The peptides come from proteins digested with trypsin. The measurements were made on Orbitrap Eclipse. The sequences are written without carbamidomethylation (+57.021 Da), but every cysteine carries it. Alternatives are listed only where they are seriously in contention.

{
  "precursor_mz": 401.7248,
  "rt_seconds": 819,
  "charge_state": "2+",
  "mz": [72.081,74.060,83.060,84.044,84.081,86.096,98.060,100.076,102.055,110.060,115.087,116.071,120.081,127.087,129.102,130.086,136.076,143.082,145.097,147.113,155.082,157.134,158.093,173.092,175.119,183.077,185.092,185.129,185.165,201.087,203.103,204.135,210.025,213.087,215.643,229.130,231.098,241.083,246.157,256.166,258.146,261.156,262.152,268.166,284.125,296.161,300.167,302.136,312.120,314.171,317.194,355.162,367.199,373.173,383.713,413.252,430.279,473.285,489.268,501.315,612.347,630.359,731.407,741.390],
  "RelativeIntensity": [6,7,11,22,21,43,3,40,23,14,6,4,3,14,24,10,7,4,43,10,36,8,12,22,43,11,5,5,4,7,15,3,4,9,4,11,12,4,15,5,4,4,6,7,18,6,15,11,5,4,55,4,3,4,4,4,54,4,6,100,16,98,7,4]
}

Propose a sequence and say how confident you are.
ATEAIAAR
Confidence: near certain

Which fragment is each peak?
[(501.315, "y5"), (630.359, "y6"), (317.194, "y3"), (430.279, "y4"), (175.119, "y1"), (86.096, "immonium L/I"), (145.097, "a2"), (155.082, "b2-H2O"), (102.055, "immonium E"), (84.044, "immonium E-H2O"), (173.092, "b2"), (284.125, "b3-H2O"), (612.347, "y6-H2O"), (203.103, "internal TE-CO"), (300.167, "y3-NH3"), (246.157, "y2"), (231.098, "internal TE"), (158.093, "y1-NH3"), (302.136, "b3"), (183.077, "internal EA-H2O"), (229.130, "y2-NH3"), (213.087, "internal TE-H2O"), (157.134, "internal AI-CO"), (201.087, "internal EA"), (74.060, "immonium T"), (731.407, "y7"), (296.161, "internal EAI-H2O"), (115.087, "internal AA-CO"), (256.166, "internal AIA"), (185.129, "internal AI"), (355.162, "b4-H2O"), (373.173, "b4"), (215.643, "y4^2"), (314.171, "internal EAI"), (413.252, "y4-NH3"), (143.082, "internal AA")]

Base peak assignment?
m/z 501.315 is y5: the last 5 residues (AIAAR), charge 1+.